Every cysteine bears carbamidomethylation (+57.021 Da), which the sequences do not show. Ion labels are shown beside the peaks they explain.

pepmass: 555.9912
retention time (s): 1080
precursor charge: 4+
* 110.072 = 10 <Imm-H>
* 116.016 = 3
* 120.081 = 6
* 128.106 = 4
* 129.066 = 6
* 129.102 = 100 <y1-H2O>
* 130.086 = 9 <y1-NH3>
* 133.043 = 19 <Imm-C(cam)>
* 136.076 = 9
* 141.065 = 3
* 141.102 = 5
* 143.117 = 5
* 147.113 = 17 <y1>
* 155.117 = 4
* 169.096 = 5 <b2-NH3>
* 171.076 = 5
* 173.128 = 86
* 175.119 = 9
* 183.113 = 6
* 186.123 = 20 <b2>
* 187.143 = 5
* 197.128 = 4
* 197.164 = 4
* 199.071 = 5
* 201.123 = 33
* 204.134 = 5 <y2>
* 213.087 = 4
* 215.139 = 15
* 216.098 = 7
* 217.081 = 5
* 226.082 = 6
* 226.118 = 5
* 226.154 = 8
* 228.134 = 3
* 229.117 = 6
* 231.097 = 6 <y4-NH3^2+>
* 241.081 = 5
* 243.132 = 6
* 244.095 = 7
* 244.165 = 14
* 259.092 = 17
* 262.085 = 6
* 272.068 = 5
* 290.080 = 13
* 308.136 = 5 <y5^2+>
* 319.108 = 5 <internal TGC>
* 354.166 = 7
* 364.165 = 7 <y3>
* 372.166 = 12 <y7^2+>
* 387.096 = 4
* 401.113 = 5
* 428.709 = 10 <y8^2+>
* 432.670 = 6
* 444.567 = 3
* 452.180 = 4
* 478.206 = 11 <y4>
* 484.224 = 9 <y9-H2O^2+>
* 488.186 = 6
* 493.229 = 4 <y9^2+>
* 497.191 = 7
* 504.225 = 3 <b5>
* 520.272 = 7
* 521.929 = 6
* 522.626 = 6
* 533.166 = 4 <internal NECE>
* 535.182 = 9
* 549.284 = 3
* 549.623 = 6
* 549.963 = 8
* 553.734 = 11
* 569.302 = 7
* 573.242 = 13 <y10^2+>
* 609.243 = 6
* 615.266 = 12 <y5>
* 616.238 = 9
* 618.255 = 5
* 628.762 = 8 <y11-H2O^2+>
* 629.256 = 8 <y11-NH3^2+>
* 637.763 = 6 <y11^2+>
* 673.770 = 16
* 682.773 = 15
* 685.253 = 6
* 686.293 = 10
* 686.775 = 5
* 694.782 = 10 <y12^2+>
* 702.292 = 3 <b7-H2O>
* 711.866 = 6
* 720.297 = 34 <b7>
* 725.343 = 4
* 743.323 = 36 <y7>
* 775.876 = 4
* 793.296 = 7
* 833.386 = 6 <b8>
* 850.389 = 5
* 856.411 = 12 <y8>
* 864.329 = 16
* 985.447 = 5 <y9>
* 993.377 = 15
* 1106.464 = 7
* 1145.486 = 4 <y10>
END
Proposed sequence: GKTGCTDINECEIGAHNCGK
Reliability: confident, 99%
Elemental formula: C86H141N29O34S3
Explained intensity: 42%
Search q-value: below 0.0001
Protein: Fibrillin-1 (FBN1, P35555)
Protein's organism: Homo sapiens
Precursor neutral mass: 2219.936 Da
Order not shown by the fragments: G1-K2, T3-C5, T6-D7, G14-A15

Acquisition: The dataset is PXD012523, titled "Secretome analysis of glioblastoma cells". The sample under study is from Homo sapiens. Sample conditions: strain: LN308 glioblastoma cell line; material: conditioned medium (secretome); medium: serum-free DMEM; extract: ethanol-precipitated proteins, tryptic digest. Peptides were produced with trypsin as the protease. Acquired on Q Exactive with HCD.